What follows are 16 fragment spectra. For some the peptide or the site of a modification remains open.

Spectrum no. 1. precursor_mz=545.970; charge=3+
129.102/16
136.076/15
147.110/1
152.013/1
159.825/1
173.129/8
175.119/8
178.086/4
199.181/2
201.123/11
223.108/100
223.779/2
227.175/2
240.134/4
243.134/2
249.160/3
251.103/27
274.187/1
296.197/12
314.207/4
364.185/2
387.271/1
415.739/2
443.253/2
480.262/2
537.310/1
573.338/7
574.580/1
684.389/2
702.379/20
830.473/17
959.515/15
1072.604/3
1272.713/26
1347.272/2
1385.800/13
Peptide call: SYLSLLEKEGELVR, probability 99%
Mods: none; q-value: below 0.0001; Source protein: Anhydromevalonate phosphate decarboxylase (NVIE_013060, A0A060HPR1); Stretches of unproven order: S1-Y2, S4-L5, G10-E11
Peak annotations:
136.076  Imm-Y
173.129  internal LS-CO
175.119  y1
199.181  internal LL-CO
201.123  internal LS
223.108  a2
227.175  internal LL
243.134  internal LE
251.103  b2
274.187  y2
296.197  internal LSL-H2O
314.207  internal LSL
364.185  b3
387.271  y3
415.739  y7²⁺
443.253  internal SLLE
480.262  y8²⁺
573.338  y5
702.379  y6
830.473  y7
959.515  y8
1072.604  y9
1272.713  y11
1385.800  y12

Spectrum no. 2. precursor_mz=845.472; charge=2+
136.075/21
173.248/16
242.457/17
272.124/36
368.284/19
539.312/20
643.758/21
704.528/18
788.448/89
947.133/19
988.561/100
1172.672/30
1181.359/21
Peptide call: GVDVFALSLGQMLALR, probability 90%
Mods: none; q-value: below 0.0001; Source protein: NFACT RNA-binding domain-containing protein (NVIE_022860, A0A060HSU3); Stretches of unproven order: G1-D3, V4-F5, A6-L7, S8-L9, G10-R16
Peak annotations:
272.124  b3
788.448  y7
988.561  y9
1172.672  y11

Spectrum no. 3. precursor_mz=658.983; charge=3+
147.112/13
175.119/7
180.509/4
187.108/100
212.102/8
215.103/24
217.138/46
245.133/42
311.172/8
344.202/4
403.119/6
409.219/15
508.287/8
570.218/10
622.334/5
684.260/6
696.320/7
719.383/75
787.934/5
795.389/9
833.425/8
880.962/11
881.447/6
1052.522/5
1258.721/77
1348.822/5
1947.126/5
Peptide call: MIVTQPDGGNENPNVSFR, probability 90%
Mods: none; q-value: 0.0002; Source protein: Uncharacterized protein (NVIE_011380, A0A060HFH9); Stretches of unproven order: M1-I2, T4-E11, S16-F17
Peak annotations:
175.119  y1
187.108  internal VS
212.102  internal NP
217.138  a2
245.133  b2
311.172  internal PNV
344.202  b3
409.219  y3
508.287  y4
570.218  internal PDGGNE
622.334  y5
719.383  y6
833.425  y7

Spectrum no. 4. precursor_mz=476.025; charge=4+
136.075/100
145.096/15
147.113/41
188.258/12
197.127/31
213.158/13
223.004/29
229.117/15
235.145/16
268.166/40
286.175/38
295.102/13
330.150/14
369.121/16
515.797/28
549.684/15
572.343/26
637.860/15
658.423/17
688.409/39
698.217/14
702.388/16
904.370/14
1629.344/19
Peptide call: LTALVEMLDEKGVINKK, probability 90%
Mods: none; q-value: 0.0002; Source protein: Uncharacterized protein (NVIE_013810, A0A060HK07); Stretches of unproven order: L1-A3, L4-V5, D9-K11, G12-K16
Peak annotations:
147.113  y1
197.127  b2-H2O
213.158  internal LV
229.117  internal VE
268.166  b3-H2O
286.175  b3
515.797  y9²⁺
572.343  y10²⁺
637.860  y11²⁺
658.423  y6
702.388  y12²⁺

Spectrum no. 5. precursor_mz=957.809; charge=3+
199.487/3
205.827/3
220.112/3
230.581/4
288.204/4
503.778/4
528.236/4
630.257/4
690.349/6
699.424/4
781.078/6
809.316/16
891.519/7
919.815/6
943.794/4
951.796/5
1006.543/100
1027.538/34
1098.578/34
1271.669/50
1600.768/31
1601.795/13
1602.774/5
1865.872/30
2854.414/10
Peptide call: IRTGQHVVDPMEEGSHAANFLYMLR, probability 90%
Mods: none; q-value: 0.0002; Source protein: Citrate synthase (gltA, A0A060HJQ2); Stretches of unproven order: I1-V8, P10-E13, G14-H16, A18-M23, L24-R25
Peak annotations:
288.204  y2
503.778  b9²⁺
690.349  y12²⁺
891.519  b8
951.796  precursor-H2O³⁺
1006.543  b9
1027.538  y8
1098.578  y9
1865.872  y16

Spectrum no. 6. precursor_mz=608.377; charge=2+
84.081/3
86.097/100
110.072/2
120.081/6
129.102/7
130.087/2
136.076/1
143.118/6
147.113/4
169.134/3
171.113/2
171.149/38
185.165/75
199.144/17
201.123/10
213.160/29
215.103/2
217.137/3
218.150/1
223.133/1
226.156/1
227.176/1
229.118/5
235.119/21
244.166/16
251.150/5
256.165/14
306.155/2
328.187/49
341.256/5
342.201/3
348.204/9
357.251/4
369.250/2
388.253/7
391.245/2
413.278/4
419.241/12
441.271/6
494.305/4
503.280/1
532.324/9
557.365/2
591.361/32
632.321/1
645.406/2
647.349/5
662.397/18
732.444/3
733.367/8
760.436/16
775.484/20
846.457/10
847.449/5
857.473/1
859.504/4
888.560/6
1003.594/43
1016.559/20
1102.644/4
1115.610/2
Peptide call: IVDILAPHLPK, probability 99%
Mods: none; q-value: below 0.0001; Source protein: Putative Alpha/beta hydrolase fold (NVIE_007160, A0A060HI25); Stretches of unproven order: I1-V2
Peak annotations:
84.081  Imm-K-NH3
86.097  Imm-L/I
110.072  Imm-H
129.102  y1-H2O
130.087  y1-NH3
147.113  y1
185.165  a2
201.123  internal DI-CO
213.160  b2
215.103  internal VD
226.156  y2-H2O
227.176  internal IL
229.118  internal DI
235.119  internal PH
244.166  y2
251.150  internal HL
306.155  internal APH
328.187  b3
342.201  internal DIL
348.204  internal PHL
357.251  y3
413.278  a4
419.241  internal LAPH
441.271  b4
494.305  y4
591.361  y5
662.397  y6
775.484  y7
859.504  b8
888.560  y8
1003.594  y9

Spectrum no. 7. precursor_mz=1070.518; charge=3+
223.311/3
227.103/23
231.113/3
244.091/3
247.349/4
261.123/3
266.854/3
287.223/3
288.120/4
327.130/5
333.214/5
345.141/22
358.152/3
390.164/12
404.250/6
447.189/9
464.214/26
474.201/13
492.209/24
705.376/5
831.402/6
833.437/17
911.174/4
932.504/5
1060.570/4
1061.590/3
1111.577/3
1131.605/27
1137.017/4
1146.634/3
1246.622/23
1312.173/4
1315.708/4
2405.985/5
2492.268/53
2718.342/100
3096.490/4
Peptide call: TDAGFPEPYMQNNDVSKAIAQVQSDVASVK, probability 90%
Mods: none; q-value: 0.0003; Source protein: Uncharacterized protein (NVIE_1457, A0A060HQ44); Stretches of unproven order: T1-A3, P6-E7, P8-K17, A18-I19, S24-V26, S28-K30
Peak annotations:
227.103  internal PE
244.091  internal DAG
261.123  internal PY
288.120  b3
327.130  b4-H2O
333.214  y3
345.141  b4
390.164  internal EPY
404.250  y4
464.214  a5
474.201  b5-H2O
492.209  b5
705.376  y7
833.437  y8
932.504  y9
1060.570  y10
1131.605  y11
1246.622  y23²⁺
1315.708  y13
2492.268  y23
2718.342  y25

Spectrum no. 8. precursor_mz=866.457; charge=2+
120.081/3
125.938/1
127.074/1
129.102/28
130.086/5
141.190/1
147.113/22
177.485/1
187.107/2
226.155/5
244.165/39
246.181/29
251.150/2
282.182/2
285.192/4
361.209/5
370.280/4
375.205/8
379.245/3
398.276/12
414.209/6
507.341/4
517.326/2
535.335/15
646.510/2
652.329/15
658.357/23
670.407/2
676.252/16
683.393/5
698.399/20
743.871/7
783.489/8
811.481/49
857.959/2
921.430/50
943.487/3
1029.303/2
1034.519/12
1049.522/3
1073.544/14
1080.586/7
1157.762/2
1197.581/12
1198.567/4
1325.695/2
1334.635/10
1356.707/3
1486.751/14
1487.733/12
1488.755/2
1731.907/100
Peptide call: KGVLHYLPGDGSFDVK, probability 99%
Mods: none; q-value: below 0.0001; Source protein: GTP binding protein (NVIE_013600, A0A060HG46); Stretches of unproven order: K1-V3, P8-D10, G11-F13
Peak annotations:
120.081  Imm-F
129.102  y1-H2O
130.086  y1-NH3
147.113  y1
246.181  y2
251.150  internal LH
285.192  b3
361.209  y3
370.280  a4
398.276  b4
507.341  a5
517.326  b5-H2O
535.335  b5
652.329  y6
670.407  a6
698.399  b6
743.871  b14²⁺
783.489  a7
811.481  b7
921.430  y9
1034.519  y10
1080.586  b10
1197.581  y11
1334.635  y12
1731.907  precursor

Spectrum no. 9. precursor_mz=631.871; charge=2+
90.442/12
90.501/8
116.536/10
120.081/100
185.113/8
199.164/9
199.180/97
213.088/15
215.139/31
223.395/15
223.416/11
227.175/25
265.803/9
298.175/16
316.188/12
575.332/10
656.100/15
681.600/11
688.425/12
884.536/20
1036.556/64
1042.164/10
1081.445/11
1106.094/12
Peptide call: ILSNFLSLVEK, probability 90%
Mods: none; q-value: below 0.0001; Source protein: anthranilate synthase (trpG, A0A060HGM2); Stretches of unproven order: S3-F5, S7-K11
Peak annotations:
120.081  Imm-F
199.180  a2
227.175  b2
575.332  y5
688.425  y6
1036.556  y9

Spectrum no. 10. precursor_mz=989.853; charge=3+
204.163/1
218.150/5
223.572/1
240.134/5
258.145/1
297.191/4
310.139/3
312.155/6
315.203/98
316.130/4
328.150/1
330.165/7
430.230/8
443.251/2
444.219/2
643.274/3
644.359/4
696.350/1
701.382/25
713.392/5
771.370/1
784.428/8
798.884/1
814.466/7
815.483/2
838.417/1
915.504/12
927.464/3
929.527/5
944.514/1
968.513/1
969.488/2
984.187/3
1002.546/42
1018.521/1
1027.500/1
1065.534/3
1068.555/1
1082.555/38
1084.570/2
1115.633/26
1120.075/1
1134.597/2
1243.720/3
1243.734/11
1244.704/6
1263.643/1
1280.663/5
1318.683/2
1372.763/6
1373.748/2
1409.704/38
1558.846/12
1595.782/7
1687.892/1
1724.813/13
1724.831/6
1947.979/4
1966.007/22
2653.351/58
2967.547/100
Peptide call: ISELGGRAPSNPTEWEKLSTIGTLDPAK, probability 99%
Mods: none; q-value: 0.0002; Source protein: Putative ferritin, Dps family protein (dps2, A0A060HLA0); Stretches of unproven order: I1-E3, G5-R7, P9-S10, P12-T13, T23-L24, A27-K28
Peak annotations:
218.150  y2
240.134  internal EK-H2O
258.145  internal EK
297.191  y3-H2O
310.139  internal PTE-H2O
312.155  b3-H2O
315.203  y3
316.130  internal EW
328.150  internal PTE
330.165  b3
430.230  y4
443.251  b4
643.274  internal PTEWE
644.359  y6
696.350  b14-H2O²⁺
701.382  y7
713.392  b7
771.370  internal PTEWEK
784.428  b8
814.466  y8
915.504  y9
968.513  b10
984.187  precursor-NH3³⁺
1002.546  y10
1018.521  b19-NH3²⁺
1065.534  b11-NH3
1068.555  b20-H2O²⁺
1082.555  b11
1115.633  y11
1243.720  y12
1263.643  b13-NH3
1280.663  b13
1318.683  b25-NH3²⁺
1372.763  y13
1409.704  b14
1558.846  y14
1595.782  b15
1687.892  y15
1724.831  b16
1947.979  b18-H2O
1966.007  b18
2653.351  b25
2967.547  precursor

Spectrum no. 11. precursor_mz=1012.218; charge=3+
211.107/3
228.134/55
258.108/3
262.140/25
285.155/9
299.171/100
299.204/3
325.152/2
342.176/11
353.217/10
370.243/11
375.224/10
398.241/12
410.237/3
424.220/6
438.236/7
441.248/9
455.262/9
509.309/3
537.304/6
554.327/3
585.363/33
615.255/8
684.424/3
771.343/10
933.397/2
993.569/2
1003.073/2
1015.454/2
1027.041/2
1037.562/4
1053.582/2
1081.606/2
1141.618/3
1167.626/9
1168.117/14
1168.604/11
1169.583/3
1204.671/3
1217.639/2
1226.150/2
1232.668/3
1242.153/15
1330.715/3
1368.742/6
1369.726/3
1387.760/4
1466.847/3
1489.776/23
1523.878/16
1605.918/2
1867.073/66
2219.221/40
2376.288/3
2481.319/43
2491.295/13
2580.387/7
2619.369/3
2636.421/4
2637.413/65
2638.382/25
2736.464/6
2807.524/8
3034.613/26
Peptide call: INAVGVFDGGTHPFVGPVTTRVEVPLIDK, probability 99%
Mods: none; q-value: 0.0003; Source protein: Translation initiation factor 5A (eIF-5A, A0A060HQQ8); Stretches of unproven order: I1-N2, G10-H12, P13-V15, P17-E23, P25-L26, D28-K29
Peak annotations:
211.107  b2-NH3
228.134  b2
262.140  y2
285.155  internal NAV
299.171  b3
342.176  internal NAVG
353.217  internal VGPV
370.243  a4
375.224  y3
398.241  b4
438.236  b5-NH3
455.262  b5
537.304  b6-NH3
554.327  b6
585.363  y5
684.424  y6
993.569  y18-H2O²⁺
1081.606  y20²⁺
1167.626  y22²⁺
1168.117  y22²⁺ 13C
1330.715  b26²⁺
1368.742  y26²⁺
1466.847  y13
1523.878  y14
1605.918  y15-NH3
1867.073  y17
2219.221  y21
2481.319  y23
2580.387  y24
2637.413  y25
2736.464  y26
2807.524  y27

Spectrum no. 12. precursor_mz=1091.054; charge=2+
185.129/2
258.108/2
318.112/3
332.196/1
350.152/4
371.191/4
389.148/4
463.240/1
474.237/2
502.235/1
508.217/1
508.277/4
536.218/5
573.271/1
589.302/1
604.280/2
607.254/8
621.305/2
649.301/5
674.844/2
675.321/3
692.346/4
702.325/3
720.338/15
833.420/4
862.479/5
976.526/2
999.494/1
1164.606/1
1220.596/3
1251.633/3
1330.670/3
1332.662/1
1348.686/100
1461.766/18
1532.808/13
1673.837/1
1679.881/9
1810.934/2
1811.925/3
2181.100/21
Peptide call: IAGEMFALPSSTNPTRPYTK, probability 99%
Mods: none; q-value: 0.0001; Source protein: Urease subunit alpha (ureC1, A0A060HK93); Stretches of unproven order: I1-A2, G3-E4, S11-T12, P14-R16, P17-K20
Peak annotations:
185.129  b2
258.108  internal AGE
318.112  internal GEM
332.196  internal FAL
350.152  internal MFA
371.191  b4
389.148  internal AGEM
463.240  internal MFAL
474.237  a5
502.235  b5
508.277  y4
621.305  a6
649.301  b6
674.844  y12²⁺
692.346  a7
702.325  b7-H2O
720.338  b7
833.420  b8
862.479  y7
976.526  y8
999.494  b10-H2O
1164.606  y10
1251.633  y11
1330.670  y12-H2O
1348.686  y12
1461.766  y13
1532.808  y14
1673.837  b16
1679.881  y15
1810.934  y16
1811.925  y16 13C
2181.100  precursor

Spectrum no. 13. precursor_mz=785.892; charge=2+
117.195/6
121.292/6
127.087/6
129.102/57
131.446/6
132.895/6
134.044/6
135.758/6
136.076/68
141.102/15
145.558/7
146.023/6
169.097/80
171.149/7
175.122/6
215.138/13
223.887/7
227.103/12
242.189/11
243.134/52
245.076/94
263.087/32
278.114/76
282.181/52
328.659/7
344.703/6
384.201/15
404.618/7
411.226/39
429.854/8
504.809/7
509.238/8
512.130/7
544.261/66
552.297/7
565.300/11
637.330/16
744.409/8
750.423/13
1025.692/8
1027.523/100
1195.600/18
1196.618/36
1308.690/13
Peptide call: YNLKGPAGPEPAIED, probability 90%
Mods: none; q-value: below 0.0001; Source protein: Uncharacterized protein (NVIE_020700, A0A060HME5); Stretches of unproven order: Y1-N2, L3-A7, G8-E10, P11-A12
Peak annotations:
134.044  y1
136.076  Imm-Y
141.102  internal PA-CO
169.097  internal PA
215.138  internal IE-CO
227.103  internal PE
243.134  internal IE
245.076  y2-H2O
263.087  y2
278.114  b2
282.181  internal PAI
411.226  internal EPAI
544.261  y5
744.409  b7
1027.523  b10
1195.600  b12
1308.690  b13

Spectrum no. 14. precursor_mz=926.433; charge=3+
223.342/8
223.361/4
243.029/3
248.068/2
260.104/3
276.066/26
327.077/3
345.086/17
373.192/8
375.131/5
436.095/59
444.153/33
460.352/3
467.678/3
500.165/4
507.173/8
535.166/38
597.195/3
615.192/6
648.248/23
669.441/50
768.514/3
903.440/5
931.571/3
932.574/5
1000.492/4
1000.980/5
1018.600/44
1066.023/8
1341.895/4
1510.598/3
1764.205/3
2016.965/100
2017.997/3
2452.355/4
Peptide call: C[Carbamidomethyl]DC[Carbamidomethyl]VIIPDDGDDNGNVSYVGPIVRK, probability 90%
Mods: carbamidomethylation on C1 and carbamidomethylation on C3; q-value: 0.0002; Source protein: Putative UDP-glucuronosyltransferase (NVIE_021060, A0A060HTA8); Stretches of unproven order: C1-D2, P7-V16, G20-K25
Peak annotations:
248.068  a2
260.104  internal C[Carbamidomethyl]V
276.066  b2
373.192  internal C[Carbamidomethyl]VI
375.131  internal DC[Carbamidomethyl]V
436.095  b3
500.165  internal PDDGD
507.173  a4
535.166  b4
615.192  internal PDDGDD
648.248  b5
669.441  y6
768.514  y7
931.571  y8
1018.600  y9
2016.965  y19

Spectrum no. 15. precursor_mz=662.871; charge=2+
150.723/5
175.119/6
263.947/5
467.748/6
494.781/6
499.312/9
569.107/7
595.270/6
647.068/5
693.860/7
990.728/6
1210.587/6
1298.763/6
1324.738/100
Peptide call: EGQLIVGEPARR, probability 60%
Peak annotations:
175.119  y1
499.312  y4
1324.738  precursor

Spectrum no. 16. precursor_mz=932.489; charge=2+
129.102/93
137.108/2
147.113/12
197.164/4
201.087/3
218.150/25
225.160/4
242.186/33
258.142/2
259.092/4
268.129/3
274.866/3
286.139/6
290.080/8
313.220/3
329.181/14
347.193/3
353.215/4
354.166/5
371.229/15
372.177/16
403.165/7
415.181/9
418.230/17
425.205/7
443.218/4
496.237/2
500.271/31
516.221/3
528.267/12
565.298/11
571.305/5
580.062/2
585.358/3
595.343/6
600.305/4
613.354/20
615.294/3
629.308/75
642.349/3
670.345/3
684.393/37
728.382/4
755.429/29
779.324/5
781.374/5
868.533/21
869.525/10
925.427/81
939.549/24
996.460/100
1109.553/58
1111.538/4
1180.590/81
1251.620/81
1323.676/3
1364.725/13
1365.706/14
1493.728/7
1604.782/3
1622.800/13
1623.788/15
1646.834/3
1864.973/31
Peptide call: LKEELAALAGSSEFAEAK, probability 99%
Mods: none; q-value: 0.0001; Source protein: Uncharacterized protein (NVIE_010770, A0A060HF91); Stretches of unproven order: L1-K2, G10-S11, S12-E13
Peak annotations:
129.102  y1-H2O
147.113  y1
201.087  internal AE
218.150  y2
225.160  b2-NH3
242.186  b2
258.142  internal KE
259.092  internal EE
329.181  y3-H2O
347.193  y3
353.215  b3-H2O
354.166  internal EEL-H2O
371.229  b3
372.177  internal EEL
418.230  y4
500.271  b4
565.298  y5
585.358  a5
595.343  b5-H2O
613.354  b5
684.393  b6
755.429  b7
781.374  y7
925.427  y9
939.549  b9
996.460  y10
1109.553  y11
1180.590  y12
1251.620  y13
1604.782  y16-H2O
1622.800  y16
1646.834  b16

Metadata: The sample was sourced from Nitrososphaera viennensis EN76. Proteins were cut into peptides with trypsin. Instrument of acquisition: Q Exactive Plus. Fragment peaks have been charge-reduced to 1+ wherever their charge could be determined.